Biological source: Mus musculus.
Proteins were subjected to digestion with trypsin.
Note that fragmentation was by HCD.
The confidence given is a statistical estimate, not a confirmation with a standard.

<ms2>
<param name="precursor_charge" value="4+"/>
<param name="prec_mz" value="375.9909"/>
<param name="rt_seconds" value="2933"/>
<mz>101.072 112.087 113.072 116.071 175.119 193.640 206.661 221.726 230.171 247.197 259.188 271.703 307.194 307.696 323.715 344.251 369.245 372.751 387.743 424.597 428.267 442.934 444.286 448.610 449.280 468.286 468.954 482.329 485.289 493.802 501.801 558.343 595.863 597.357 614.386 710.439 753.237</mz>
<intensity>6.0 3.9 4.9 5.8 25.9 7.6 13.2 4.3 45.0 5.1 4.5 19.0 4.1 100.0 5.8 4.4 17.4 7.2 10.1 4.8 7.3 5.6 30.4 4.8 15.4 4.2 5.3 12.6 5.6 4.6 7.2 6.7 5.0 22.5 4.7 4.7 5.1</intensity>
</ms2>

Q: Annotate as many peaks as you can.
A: 175.119 (y1), 323.715 (y3^2), 387.743 (y4^2), 444.286 (y5^2), 501.801 (y6^2), 558.343 (y7^2), 193.640 (b1^2), 614.386 (b3), 307.696 (b3^2), 428.267 (b5^2), 485.289 (b6^2), 482.329 (b2-17), 597.357 (b3-17), 710.439 (b4-17), 101.072 (Imm-Q), 112.087 (Imm-R-17), 230.171 (tag ion)

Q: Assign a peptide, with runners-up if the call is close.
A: (tmt)-RLDIQNK(tmt)R
Certainty: very high
Next best: n/a

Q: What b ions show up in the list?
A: b1, b3, b5 and b6.

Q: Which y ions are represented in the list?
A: y1, y3, y4, y5, y6 and y7.

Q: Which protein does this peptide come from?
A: Transcriptional regulator protein Pur-beta (Purb, O35295), residues 50 to 57.